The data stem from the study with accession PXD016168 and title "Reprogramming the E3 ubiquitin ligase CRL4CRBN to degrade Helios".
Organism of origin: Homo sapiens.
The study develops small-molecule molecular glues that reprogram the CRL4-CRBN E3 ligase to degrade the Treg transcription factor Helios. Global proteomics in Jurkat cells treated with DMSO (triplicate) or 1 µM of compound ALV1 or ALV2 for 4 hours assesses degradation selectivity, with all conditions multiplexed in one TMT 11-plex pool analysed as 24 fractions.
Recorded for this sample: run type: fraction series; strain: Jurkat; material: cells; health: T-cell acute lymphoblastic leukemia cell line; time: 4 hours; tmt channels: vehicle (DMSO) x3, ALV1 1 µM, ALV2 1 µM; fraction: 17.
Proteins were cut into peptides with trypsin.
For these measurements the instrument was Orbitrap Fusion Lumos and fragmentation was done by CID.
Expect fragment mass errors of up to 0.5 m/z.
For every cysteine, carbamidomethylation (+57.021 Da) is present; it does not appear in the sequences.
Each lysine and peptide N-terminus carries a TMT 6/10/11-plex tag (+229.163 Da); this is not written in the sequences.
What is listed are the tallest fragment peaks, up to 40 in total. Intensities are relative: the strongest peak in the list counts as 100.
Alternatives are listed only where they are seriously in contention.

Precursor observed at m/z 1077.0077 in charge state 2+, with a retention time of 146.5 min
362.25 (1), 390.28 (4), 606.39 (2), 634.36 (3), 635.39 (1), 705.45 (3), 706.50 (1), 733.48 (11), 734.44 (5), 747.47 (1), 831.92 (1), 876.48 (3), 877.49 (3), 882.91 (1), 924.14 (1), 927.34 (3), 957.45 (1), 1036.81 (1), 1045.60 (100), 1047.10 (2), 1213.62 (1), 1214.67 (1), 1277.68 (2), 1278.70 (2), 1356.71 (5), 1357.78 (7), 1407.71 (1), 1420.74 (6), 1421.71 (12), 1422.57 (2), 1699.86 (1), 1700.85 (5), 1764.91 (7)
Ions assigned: y5 = 747.47, y6 = 876.48, y11 = 1420.74, b1 = 390.28, b3 = 634.36, b4 = 733.48, b9 = 1277.68, a1 = 362.25, a3 = 606.39, a4 = 705.45, b3 iso1 = 635.39, b4 iso1 = 734.44
Peptide call: CPFVPQM[Oxidation]GDEVYYFR
Estimated probability: 90%
Mods: oxidation on M7
Bonds covered: 5 of 14
Protein's organism: Homo sapiens
Precursor neutral mass: 2152.001 Da